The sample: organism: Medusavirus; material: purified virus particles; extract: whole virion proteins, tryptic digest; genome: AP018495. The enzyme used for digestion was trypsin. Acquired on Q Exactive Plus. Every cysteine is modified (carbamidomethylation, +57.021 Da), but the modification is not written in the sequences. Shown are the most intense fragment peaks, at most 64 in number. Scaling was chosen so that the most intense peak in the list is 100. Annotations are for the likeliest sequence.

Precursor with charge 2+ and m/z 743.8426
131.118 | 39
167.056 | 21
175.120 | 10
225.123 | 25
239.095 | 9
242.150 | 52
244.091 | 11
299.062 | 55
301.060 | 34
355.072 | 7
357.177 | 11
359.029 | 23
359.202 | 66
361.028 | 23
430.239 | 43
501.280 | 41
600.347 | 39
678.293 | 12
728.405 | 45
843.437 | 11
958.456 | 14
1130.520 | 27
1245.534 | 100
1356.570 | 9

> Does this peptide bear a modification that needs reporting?
No, there is none to report.

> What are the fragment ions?
ion	m/z
y1	175.120
b2-NH3	225.123
b2	242.150
int. QD	244.091
b3	357.177
y3	359.202
y4	430.239
y5	501.280
y6	600.347
y14-H2O²⁺	678.293
y8	728.405
y9	843.437
y10	958.456
y12	1130.520
y13	1245.534
y14-NH3	1356.570

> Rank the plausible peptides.
1) IQDGDDDGAVAAPSR (0.99)

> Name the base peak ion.
Peak at m/z 1245.534, assigned y13: the last 13 residues (DGDDDGAVAAPSR), charge 1+.

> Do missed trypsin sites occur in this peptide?
Missed sites: 0.

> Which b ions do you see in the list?
b2 and b3.

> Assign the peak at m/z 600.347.
At m/z 600.347: y6, corresponding to the last 6 residues (VAAPSR), charge 1+.